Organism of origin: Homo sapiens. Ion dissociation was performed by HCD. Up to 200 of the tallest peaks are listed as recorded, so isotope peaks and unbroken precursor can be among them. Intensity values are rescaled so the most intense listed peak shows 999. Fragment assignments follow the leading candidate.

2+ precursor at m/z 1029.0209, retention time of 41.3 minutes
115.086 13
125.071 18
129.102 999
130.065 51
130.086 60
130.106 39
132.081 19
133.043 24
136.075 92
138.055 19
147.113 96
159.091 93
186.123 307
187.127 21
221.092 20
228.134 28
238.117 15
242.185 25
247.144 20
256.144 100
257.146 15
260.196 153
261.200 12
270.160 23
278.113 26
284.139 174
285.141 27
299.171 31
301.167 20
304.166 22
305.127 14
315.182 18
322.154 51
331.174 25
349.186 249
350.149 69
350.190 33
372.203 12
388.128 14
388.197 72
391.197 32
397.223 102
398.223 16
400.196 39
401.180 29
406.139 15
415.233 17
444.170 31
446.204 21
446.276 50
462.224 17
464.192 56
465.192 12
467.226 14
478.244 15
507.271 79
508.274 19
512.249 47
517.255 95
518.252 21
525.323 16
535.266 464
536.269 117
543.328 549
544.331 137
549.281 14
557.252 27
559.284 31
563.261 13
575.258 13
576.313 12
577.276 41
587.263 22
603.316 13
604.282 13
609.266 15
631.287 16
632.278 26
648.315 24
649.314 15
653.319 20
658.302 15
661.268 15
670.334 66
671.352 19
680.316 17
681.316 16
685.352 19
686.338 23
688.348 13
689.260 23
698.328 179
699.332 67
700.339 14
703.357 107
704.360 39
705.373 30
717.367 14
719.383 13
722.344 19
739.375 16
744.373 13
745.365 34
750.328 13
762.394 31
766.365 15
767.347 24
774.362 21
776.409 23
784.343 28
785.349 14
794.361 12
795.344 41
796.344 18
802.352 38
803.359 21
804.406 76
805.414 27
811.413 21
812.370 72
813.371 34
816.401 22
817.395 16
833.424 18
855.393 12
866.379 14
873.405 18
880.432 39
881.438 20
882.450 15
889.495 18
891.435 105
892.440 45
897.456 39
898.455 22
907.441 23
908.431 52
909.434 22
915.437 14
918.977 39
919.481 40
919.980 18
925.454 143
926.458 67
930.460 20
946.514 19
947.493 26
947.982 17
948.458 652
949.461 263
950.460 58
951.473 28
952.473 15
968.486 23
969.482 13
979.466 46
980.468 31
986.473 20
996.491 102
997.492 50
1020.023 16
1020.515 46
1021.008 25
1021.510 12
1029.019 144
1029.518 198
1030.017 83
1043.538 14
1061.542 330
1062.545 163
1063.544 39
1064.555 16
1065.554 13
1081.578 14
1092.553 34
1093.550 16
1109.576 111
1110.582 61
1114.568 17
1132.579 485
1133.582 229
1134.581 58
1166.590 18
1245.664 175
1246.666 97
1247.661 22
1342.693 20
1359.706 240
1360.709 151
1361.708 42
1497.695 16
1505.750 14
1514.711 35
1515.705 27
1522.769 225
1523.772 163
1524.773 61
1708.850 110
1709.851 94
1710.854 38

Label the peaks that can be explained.
129.102 is y1-H2O, 130.086 is y1-NH3, 130.106 is y1-H2O isotope, 133.043 is immonium C(cam), 136.075 is immonium Y, 147.113 is y1, 159.091 is immonium W, 186.123 is int(GK), 187.127 is int(GK) isotope, 221.092 is b2, 228.134 is int(NL), 242.185 is y2-H2O, 256.144 is int(PW-CO), 257.146 is int(PW-CO) isotope, 260.196 is y2, 261.200 is y2 isotope, 278.113 is int(YN), 284.139 is int(PW), 285.141 is int(PW) isotope, 299.171 is int(NLA), 315.182 is int(KW), 322.154 is int(WY-CO), 331.174 is b3-H2O, 349.186 is b3, 350.149 is int(WY), 350.190 is b3 isotope, 372.203 is int(GKW), 391.197 is int(YNL), 397.223 is int(PWL), 398.223 is int(PWL) isotope, 406.139 is int(GSTC(cam)), 444.170 is int(C(cam)PW), 446.276 is y3, 464.192 is int(WYN), 465.192 is int(WYN) isotope, 478.244 is int(KWY), 507.271 is a4, 508.274 is a4 isotope, 517.255 is b4-H2O, 535.266 is b4, 536.269 is b4 isotope, 543.328 is y4, 544.331 is y4 isotope, 557.252 is int(C(cam)PWL), 577.276 is int(WYNL), 670.334 is a5, 671.352 is y12-H2O++, 680.316 is b5-H2O, 686.338 is y5-NH3, 698.328 is b5, 699.332 is b5 isotope, 700.339 is b5 2nd isotope, 703.357 is y5, 704.360 is y5 isotope, 794.361 is b6-H2O, 795.344 is b6-NH3, 796.344 is b6-NH3 isotope, 804.406 is y6, 805.414 is y6 isotope, 812.370 is b6, 813.371 is b6 isotope, 891.435 is y7, 892.440 is y7 isotope, 897.456 is a7, 898.455 is a7 isotope, 907.441 is b7-H2O, 908.431 is b7-NH3, 909.434 is b7-NH3 isotope, 918.977 is y15++, 919.481 is y15++ isotope, 919.980 is y15++ 2nd isotope, 925.454 is b7, 926.458 is b7 isotope, 947.493 is y16++, 948.458 is y8, 949.461 is y8 isotope, 950.460 is y8 2nd isotope, 979.466 is b8-NH3, 980.468 is b8-NH3 isotope, 996.491 is b8, 997.492 is b8 isotope, 1029.019 is precursor++, 1029.518 is precursor++ isotope, 1030.017 is precursor++ 2nd isotope, 1043.538 is y9-H2O, 1061.542 is y9, 1062.545 is y9 isotope, 1063.544 is y9 2nd isotope, 1064.555 is y9 3rd isotope, 1081.578 is a9, 1092.553 is b9-NH3, 1093.550 is b9-NH3 isotope, 1109.576 is b9, 1110.582 is b9 isotope, 1114.568 is y10-H2O, 1132.579 is y10, 1133.582 is y10 isotope, 1134.581 is y10 2nd isotope, 1166.590 is b10, 1245.664 is y11, 1246.666 is y11 isotope, 1247.661 is y11 2nd isotope, 1359.706 is y12, 1360.709 is y12 isotope, 1361.708 is y12 2nd isotope, 1505.750 is y13-NH3, 1514.711 is b13, 1515.705 is b13 isotope, 1522.769 is y13, 1523.772 is y13 isotope, 1524.773 is y13 2nd isotope, 1708.850 is y14, 1709.851 is y14 isotope, 1710.854 is y14 2nd isotope

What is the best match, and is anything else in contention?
{"YGKWYNLAIGSTC(cam)PWLK": "99%"}

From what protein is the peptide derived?
Protein AMBP (AMBP, P02760), residues 41 to 57.

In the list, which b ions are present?
b2, b3, b4, b5, b6, b7, b8, b9, b10 and b13.

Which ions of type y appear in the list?
y1, y2, y3, y4, y5, y6, y7, y8, y9, y10, y11, y12, y13, y14, y15 and y16.